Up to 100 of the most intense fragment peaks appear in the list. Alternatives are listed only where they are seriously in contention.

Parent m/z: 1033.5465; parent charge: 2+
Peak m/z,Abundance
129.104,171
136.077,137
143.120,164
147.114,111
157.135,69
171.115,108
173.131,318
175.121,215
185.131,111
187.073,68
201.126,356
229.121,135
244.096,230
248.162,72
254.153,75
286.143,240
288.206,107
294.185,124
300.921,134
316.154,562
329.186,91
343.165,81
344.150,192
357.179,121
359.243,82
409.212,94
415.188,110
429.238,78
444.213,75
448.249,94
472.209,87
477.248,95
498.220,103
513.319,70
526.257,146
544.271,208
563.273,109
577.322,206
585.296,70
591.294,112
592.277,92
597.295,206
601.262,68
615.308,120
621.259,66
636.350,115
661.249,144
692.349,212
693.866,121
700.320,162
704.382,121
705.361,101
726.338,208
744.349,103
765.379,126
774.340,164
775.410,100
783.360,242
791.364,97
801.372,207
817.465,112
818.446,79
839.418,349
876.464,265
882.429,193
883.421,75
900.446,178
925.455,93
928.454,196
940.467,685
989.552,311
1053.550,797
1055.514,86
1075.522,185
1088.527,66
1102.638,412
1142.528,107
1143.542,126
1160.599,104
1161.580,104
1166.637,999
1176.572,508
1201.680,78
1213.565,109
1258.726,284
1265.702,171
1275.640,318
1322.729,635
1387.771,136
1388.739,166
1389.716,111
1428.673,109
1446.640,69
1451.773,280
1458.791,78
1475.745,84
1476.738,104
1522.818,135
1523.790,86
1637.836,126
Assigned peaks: 157.135 internal AI-CO, 173.131 a2, 175.121 y1, 185.131 internal AI, 187.073 internal DA, 201.126 b2, 229.121 internal DL, 286.143 internal EGV, 288.206 y2, 316.154 b3, 344.150 internal DLD, 357.179 internal AEGV, 359.243 y3, 415.188 internal DLDA, 429.238 b4, 513.319 y5-CH4SO, 526.257 b5-H2O, 544.271 b5, 577.322 y5, 597.295 b6-H2O, 615.308 b6, 692.349 y6, 726.338 b7-H2O, 744.349 b7, 783.360 b8-H2O, 801.372 b8, 839.418 y7, 876.464 y8-CH4SO, 882.429 b9-H2O, 900.446 b9, 940.467 y8, 989.552 y9-CH4SO, 1053.550 y9, 1102.638 y10-CH4SO, 1166.637 y10, 1258.726 y12-CH4SO, 1265.702 y11, 1322.729 y12, 1387.771 y13-CH4SO, 1451.773 y13, 1522.818 y14, 1637.836 y15
Candidates, best first: {"TVDLDAEGVILTFDM[Oxidation]AAIR": 0.90}
Elemental formula: C90H148N22O31S
Calculated mass: 2065.0402 Da
Mass error: +18.5 ppm
Share of listed intensity explained: 60%
Bonds covered: 16 of 18
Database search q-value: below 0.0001

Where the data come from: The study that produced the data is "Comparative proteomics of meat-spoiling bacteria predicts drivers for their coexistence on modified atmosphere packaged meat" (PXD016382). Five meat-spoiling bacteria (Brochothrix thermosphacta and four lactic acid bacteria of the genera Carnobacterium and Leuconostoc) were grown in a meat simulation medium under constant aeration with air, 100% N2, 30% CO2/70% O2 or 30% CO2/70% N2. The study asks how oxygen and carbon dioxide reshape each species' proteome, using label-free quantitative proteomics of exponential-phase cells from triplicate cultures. Sample conditions: material: bacterial cells; medium: meat simulation medium; time: exponential growth phase. Protein digestion was performed with trypsin. MS/MS on Q Exactive HF-X, fragmentation by HCD.